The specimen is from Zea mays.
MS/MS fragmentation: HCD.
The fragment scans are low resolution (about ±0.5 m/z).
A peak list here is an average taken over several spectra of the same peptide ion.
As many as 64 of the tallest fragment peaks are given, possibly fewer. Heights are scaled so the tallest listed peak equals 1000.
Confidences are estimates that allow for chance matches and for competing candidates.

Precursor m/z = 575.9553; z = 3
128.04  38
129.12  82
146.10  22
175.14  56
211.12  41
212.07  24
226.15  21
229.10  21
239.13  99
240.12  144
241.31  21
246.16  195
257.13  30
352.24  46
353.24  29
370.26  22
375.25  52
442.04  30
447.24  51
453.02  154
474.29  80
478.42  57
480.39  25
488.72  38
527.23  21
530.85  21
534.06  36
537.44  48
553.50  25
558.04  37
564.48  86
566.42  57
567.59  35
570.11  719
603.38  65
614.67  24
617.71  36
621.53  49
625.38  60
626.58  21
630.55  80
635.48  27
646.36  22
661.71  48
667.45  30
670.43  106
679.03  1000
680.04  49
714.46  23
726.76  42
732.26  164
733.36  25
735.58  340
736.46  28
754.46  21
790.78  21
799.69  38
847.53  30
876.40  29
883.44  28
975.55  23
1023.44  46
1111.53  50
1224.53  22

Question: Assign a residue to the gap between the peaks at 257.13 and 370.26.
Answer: The peaks are 113.13 apart, matching leucine or isoleucine (L/I) with residue mass 113.08.

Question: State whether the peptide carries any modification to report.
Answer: None to report.

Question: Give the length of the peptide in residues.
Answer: 14 residues long.

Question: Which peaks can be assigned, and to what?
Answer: b2 2+ at 129.12; y1 at 175.14; b2-H2O at 239.13; b2-NH3 at 240.12; y2 at 246.16; b2 at 257.13; b3-H2O at 352.24; b3 at 370.26; y3 at 375.25; y11 3+ at 453.02; y4 at 474.29; y9 2+ at 566.42; parent-H2O 3+ at 570.11; y5 at 603.38; y10 2+ at 630.55; y11 2+ at 679.03; y6-H2O at 714.46; y12 2+ at 735.58; y7 at 847.53; y8 at 975.55

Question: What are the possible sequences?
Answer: QQLPQRQDEEVEAR
Match confidence: secure, 99%
Alternative assignments: none close

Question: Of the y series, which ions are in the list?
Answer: y1, y2, y3, y4, y5, y7, y8, y9, y10, y11 and y12.

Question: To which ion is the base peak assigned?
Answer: m/z 679.03 is labelled y11 2+, which refers to the last 11 residues (PQRQDEEVEAR), charge 2+.